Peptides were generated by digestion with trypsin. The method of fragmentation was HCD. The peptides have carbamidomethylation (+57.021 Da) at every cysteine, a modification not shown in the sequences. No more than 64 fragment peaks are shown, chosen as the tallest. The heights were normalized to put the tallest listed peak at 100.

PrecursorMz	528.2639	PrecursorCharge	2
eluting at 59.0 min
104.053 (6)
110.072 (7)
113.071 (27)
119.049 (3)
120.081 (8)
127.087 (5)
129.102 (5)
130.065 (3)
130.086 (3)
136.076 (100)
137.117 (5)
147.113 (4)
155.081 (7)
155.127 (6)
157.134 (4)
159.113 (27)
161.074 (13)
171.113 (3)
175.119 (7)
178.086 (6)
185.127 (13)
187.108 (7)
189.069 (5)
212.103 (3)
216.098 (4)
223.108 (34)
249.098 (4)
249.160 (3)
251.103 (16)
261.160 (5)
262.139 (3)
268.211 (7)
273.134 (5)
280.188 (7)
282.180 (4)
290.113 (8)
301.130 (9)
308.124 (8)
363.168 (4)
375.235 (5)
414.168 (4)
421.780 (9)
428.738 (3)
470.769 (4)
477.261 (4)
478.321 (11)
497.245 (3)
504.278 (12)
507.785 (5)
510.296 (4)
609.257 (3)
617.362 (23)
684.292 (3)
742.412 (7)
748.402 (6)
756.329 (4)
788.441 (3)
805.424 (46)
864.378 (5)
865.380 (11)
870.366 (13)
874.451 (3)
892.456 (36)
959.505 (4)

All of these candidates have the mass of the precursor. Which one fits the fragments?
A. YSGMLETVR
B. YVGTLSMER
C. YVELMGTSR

YSGMLETVR, candidate A. How many b and y ions does each candidate match? 9 for A, 2 for B and 2 for C.

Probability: 99%
Identified fragments:
175.119	y1+
375.235	y3+
504.278	y4+
617.362	y5+
748.402	y6+
805.424	y7+
892.456	y8+
251.103	b2+
308.124	b3+
874.451	y8-H2O+
290.113	b3-H2O+
223.108	a2+
161.074	int GM-CO
189.069	int GM
104.053	Imm-M
136.076	Imm-Y